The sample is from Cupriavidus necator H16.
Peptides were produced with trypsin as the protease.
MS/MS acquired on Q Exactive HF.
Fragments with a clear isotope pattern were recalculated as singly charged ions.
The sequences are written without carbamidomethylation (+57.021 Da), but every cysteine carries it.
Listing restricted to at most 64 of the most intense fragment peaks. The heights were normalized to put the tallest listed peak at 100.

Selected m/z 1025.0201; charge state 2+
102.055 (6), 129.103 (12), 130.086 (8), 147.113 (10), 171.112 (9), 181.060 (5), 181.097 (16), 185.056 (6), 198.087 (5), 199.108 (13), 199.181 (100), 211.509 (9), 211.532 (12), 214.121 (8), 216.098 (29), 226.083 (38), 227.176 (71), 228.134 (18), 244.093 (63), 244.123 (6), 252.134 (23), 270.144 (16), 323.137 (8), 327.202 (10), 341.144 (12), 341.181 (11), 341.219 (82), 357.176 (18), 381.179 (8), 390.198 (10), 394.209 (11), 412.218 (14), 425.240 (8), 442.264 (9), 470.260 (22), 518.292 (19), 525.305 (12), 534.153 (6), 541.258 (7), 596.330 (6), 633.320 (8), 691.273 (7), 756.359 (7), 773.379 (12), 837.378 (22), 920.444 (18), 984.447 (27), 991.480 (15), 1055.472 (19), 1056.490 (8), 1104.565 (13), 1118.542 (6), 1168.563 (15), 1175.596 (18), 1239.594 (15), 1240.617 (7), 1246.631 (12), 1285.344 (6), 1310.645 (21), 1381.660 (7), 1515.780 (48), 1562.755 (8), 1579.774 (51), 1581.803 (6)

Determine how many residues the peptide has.
A total of 19 residues.

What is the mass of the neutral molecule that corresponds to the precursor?
With 1.00728 as the proton mass, (m/z − 1.00728) × 2 = 2048.026 Da.

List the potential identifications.
IINEPTAAALAFGM[Oxidation]DKNEK
Estimated confidence: 99%

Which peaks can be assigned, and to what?
- 147.113: y1
- 390.198: y3
- 518.292: y4
- 633.320: y5
- 837.378: y7
- 984.447: y8
- 1055.472: y9
- 1168.563: y10
- 1239.594: y11
- 1310.645: y12
- 1381.660: y13
- 1579.774: y15
- 227.176: b2
- 341.219: b3
- 470.260: b4
- 129.103: y1-H2O
- 130.086: y1-NH3
- 773.379: y7-CH4SO
- 920.444: y8-CH4SO
- 991.480: y9-CH4SO
- 1104.565: y10-CH4SO
- 1175.596: y11-CH4SO
- 1515.780: y15-CH4SO
- 1562.755: y15-NH3
- 199.181: a2
- 442.264: a4
- 171.112: internal PT-CO
- 181.097: internal PT-H2O
- 199.108: internal PT
- 216.098: internal NE-CO
- 226.083: internal NE-H2O
- 228.134: internal IN
- 244.093: internal NE
- 252.134: internal PTA-H2O
- 270.144: internal PTA
- 323.137: internal NEP-H2O
- 327.202: internal AAAL
- 341.144: internal NEP
- 341.181: internal PTAA
- 357.176: internal INE
- 412.218: internal PTAAA
- 525.305: internal PTAAAL
- 102.055: E immonium

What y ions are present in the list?
y1, y3, y4, y5, y7, y8, y9, y10, y11, y12, y13 and y15.

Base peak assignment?
m/z 199.181 = a2; the first 2 residues (II), charge 1+, minus CO.